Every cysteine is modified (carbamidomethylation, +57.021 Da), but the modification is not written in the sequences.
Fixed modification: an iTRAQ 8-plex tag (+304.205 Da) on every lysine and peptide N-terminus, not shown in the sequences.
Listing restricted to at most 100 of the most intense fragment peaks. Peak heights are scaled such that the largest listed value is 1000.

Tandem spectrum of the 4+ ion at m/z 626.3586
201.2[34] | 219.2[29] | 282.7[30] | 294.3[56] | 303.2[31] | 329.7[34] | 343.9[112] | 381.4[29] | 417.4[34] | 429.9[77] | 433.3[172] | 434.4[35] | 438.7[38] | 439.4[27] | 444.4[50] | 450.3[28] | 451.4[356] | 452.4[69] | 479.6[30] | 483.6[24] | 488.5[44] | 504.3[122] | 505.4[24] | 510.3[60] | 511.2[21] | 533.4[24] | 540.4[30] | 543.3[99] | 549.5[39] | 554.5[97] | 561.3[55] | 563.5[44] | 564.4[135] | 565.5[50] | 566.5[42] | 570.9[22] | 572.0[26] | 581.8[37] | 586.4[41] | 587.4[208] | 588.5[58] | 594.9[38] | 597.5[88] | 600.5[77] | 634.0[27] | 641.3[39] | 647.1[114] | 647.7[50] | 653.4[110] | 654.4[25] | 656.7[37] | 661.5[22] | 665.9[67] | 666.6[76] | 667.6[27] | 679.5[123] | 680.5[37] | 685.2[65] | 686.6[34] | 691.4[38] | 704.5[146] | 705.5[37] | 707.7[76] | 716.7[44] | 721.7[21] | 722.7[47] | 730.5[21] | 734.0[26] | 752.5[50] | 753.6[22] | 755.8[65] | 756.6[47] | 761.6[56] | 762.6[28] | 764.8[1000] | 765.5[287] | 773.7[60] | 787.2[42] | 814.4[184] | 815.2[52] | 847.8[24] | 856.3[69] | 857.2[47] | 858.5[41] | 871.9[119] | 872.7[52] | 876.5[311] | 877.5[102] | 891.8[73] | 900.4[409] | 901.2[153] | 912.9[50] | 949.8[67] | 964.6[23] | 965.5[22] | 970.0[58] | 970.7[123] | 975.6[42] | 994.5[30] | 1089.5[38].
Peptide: QATVGDVNT[Dehydrated]DRPGLLDLK
Estimated confidence: 60%
Close rivals: QATVGDVNTD[Dehydrated]RPGLLDLK - 20%
Neutral mass: 2501.405 Da
Ion assignments, assuming the first: [(451.4, "y1"), (564.4, "y2"), (679.5, "y3"), (665.9, "y9++"), (764.8, "y11++"), (814.4, "y12++"), (543.3, "y12+++"), (871.9, "y13++"), (900.4, "y14++"), (433.3, "b1"), (504.3, "b2"), (704.5, "b4"), (876.5, "b6"), (975.6, "b7"), (858.5, "b6-H2O"), (452.4, "y1 M+1"), (505.4, "b2 M+1"), (565.5, "y2 M+1"), (680.5, "y3 M+1"), (705.5, "b4 M+1"), (877.5, "b6 M+1")]

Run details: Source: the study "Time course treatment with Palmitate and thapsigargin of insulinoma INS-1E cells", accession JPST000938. Sample from Rattus rattus. Recorded for this sample: material: INS-1E insulinoma cells; strain: INS-1E. Protein cleavage by trypsin. Data were collected with CID fragmentation on LTQ Orbitrap Velos. Low-resolution MS/MS; allow 0.5 m/z on fragment masses.